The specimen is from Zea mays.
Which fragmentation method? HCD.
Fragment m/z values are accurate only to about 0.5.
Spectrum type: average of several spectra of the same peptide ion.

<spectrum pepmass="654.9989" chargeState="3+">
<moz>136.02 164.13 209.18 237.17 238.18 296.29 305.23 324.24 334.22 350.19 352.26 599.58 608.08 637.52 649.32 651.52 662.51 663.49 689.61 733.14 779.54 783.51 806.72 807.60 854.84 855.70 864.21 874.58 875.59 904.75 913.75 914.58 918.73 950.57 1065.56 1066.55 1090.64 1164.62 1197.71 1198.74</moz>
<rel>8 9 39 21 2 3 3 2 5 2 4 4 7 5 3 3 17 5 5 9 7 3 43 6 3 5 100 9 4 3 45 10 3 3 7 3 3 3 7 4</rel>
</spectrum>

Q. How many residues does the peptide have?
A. 16 residues long.

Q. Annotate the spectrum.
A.
m/z 136.02: imm Y
m/z 209.18: a2
m/z 237.17: b2
m/z 305.23: y2-NH3
m/z 324.24: a3
m/z 334.22: b3-H2O
m/z 352.26: b3
m/z 608.08: y10++
m/z 649.32: precursor-H2O+++
m/z 651.52: b11++
m/z 662.51: y5
m/z 663.49: y5 isotope
m/z 689.61: y11++
m/z 733.14: y12++
m/z 806.72: y13++
m/z 864.21: y14++
m/z 874.58: y7
m/z 875.59: y7 isotope
m/z 913.75: y15++
m/z 1197.71: y10-NH3
m/z 1198.74: y10-NH3 isotope

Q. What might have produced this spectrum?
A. HVDFSYPSRPDIQVFR
Certainty: very strong
Close rivals: none

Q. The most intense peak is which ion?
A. The m/z 864.21 peak is y14++, meaning the last 14 residues (DFSYPSRPDIQVFR), charge 2+.